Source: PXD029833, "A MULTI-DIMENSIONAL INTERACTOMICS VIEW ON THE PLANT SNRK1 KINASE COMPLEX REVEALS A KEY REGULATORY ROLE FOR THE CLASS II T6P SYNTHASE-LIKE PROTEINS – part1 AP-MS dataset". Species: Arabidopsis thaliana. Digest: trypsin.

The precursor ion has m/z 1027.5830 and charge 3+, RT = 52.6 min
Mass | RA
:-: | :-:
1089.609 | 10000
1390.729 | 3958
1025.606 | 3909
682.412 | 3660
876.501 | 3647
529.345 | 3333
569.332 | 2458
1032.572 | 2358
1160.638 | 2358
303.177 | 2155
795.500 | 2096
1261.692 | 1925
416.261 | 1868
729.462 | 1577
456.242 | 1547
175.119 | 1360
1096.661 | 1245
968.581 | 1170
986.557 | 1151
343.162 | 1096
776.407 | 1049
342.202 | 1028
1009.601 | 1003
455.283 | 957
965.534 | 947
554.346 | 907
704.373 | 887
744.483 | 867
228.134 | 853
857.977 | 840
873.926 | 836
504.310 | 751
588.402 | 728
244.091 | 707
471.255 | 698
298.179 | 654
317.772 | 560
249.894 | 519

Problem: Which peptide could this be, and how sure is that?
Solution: {"VQDLLLLDVTPLSLGLETAGGVM(+15.99)TVLIQR": "99%"}

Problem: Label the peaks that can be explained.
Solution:
- 175.119: y1
- 228.134: b2
- 244.091: int(QD)
- 303.177: y2
- 342.202: int(DLL)
- 343.162: b3
- 416.261: y3
- 455.283: int(DLLL)
- 456.242: b4
- 529.345: y4
- 569.332: b5
- 682.412: b6
- 729.462: y6
- 795.500: b7
- 876.501: y7
- 968.581: y9-CH4SO
- 1009.601: b9
- 1025.606: y10-CH4SO
- 1032.572: y9
- 1089.609: y10
- 1160.638: y11
- 1261.692: y12
- 1390.729: y13

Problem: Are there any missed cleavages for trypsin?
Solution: No site was missed.

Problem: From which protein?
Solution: Heat shock 70 kDa protein 3 (HSP70-3, O65719), residues 394 to 422.